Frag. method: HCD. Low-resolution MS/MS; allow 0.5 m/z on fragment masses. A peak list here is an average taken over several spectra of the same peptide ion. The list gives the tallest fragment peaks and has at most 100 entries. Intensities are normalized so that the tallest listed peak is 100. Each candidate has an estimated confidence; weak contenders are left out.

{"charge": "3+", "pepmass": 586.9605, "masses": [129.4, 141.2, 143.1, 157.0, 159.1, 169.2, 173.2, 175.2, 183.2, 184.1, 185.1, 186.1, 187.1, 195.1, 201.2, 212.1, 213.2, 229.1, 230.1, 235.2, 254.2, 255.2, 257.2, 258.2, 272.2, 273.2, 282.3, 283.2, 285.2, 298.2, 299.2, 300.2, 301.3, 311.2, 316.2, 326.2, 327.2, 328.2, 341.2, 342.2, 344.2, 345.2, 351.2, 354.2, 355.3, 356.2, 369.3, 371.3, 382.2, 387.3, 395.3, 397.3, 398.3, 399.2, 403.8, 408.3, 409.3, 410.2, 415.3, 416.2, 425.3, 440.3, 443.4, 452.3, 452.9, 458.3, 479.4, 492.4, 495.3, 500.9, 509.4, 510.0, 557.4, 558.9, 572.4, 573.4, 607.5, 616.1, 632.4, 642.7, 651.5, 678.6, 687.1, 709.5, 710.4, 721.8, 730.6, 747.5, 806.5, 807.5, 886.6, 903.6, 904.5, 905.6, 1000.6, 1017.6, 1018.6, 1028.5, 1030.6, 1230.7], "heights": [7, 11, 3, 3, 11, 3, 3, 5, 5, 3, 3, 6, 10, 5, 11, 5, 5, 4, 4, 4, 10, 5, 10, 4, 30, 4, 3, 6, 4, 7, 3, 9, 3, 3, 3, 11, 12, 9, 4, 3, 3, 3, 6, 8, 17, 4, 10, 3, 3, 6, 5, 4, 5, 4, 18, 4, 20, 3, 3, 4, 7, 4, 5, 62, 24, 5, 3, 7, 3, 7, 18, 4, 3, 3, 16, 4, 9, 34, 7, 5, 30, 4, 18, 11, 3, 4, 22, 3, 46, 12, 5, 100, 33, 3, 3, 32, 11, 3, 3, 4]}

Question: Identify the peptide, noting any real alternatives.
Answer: ADLSAAGGVNPPHYHPR (confidence 0.99)

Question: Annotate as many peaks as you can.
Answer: 175.2 y1, 272.2 y2, 409.3 y3, 572.4 y4, 709.5 y5, 355.3 y5^2, 806.5 y6, 403.8 y6^2, 903.6 y7, 452.3 y7^2, 1017.6 y8, 509.4 y8^2, 558.9 y9^2, 1230.7 y11, 616.1 y11^2, 651.5 y12^2, 687.1 y13^2, 730.6 y14^2, 187.1 b2, 300.2 b3, 387.3 b4, 458.3 b5, 254.2 y2-H2O, 169.2 b2-H2O, 369.3 b4-H2O, 440.3 b5-H2O, 159.1 a2, 410.2 y3 13C, 573.4 y4 13C, 710.4 y5 13C, 807.5 y6 13C, 904.5 y7 13C, 1018.6 y8 13C